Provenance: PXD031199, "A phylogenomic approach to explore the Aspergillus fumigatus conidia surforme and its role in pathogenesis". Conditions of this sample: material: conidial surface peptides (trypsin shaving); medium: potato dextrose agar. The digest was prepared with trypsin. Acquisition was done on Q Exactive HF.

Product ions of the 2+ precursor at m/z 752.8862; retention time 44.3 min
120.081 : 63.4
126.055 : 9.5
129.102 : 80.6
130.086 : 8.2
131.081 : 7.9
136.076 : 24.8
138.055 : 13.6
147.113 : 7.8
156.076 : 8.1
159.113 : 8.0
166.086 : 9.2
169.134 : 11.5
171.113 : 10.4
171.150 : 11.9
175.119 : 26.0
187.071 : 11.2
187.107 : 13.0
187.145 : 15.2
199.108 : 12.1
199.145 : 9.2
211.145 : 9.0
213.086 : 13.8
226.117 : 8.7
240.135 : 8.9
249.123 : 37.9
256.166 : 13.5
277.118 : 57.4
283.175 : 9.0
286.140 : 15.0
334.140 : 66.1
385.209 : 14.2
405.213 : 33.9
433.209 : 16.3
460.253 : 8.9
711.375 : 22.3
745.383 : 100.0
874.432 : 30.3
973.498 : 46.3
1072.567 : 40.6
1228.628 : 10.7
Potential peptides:
#1 FEGVVVEPTSPTSR (prob. 0.99)
Mods: none | Chemical formula: C66H105N17O23 | Theoretical neutral mass: 1503.7569 Da | Precursor error: +0.6 ppm | Matched intensity: 68% | Cleavages seen: 8 of 13 | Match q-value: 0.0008 | Order not shown by the fragments: F1-E2, P8-S10, P11-S13
Peak assignments: {"175.119": "y1", "460.253": "y4", "745.383": "y7", "874.432": "y8", "973.498": "y9", "1072.567": "y10", "277.118": "b2", "334.140": "b3", "433.209": "b4", "249.123": "a2", "405.213": "a4", "171.113": "internal PT-CO", "171.150": "internal VV-CO", "187.071": "internal EG", "199.108": "internal PT", "199.145": "internal VV", "256.166": "internal GVV", "286.140": "internal EGV", "385.209": "internal EGVV", "120.081": "Imm-F"}